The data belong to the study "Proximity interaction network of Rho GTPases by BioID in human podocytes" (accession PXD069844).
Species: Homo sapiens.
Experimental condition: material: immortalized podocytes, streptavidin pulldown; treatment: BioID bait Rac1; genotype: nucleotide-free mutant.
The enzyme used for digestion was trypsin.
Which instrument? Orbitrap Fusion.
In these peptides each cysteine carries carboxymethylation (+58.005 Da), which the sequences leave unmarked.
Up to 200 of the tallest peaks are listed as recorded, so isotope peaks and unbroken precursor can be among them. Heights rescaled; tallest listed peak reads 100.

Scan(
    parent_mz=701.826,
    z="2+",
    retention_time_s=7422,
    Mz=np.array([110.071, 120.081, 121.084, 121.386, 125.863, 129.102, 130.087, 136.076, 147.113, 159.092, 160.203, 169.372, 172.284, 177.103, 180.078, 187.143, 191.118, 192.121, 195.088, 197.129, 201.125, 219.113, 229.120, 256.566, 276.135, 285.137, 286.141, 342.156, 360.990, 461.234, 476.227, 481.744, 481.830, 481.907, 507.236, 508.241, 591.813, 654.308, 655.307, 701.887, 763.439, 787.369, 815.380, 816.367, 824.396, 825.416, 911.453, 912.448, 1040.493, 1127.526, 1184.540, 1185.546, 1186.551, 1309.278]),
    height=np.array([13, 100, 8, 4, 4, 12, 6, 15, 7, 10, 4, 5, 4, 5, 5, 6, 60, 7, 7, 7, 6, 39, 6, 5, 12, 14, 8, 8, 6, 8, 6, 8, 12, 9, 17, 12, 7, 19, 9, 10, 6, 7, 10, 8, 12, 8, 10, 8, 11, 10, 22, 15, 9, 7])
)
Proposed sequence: FAGSESAVFHGFF [near certain]
Chemical formula: C68H87N15O18 | Monoisotopic mass: 1401.6354 Da | From protein: Integrin alpha-3 (ITGA3, P26006) | Location: 531-543 | Measured neutral mass: 1401.637 Da | Order not fixed by the main ion series: F1-A2, S6-V8, H10-F13
Fragment annotation:
| m/z | ion |
|---|---|
| 110.071 | immonium H |
| 120.081 | immonium F |
| 121.084 | immonium F isotope |
| 191.118 | a2 |
| 192.121 | a2 isotope |
| 195.088 | internal HG |
| 219.113 | b2 |
| 276.135 | b3 |
| 285.137 | internal FH |
| 342.156 | internal FHG |
| 507.236 | y4 |
| 508.241 | y4 isotope |
| 654.308 | y5 |
| 655.307 | y5 isotope |
| 911.453 | y8 |
| 912.448 | y8 isotope |
| 1040.493 | y9 |
| 1127.526 | y10 |
| 1184.540 | y11 |
| 1185.546 | y11 isotope |
| 1186.551 | y11 2nd isotope |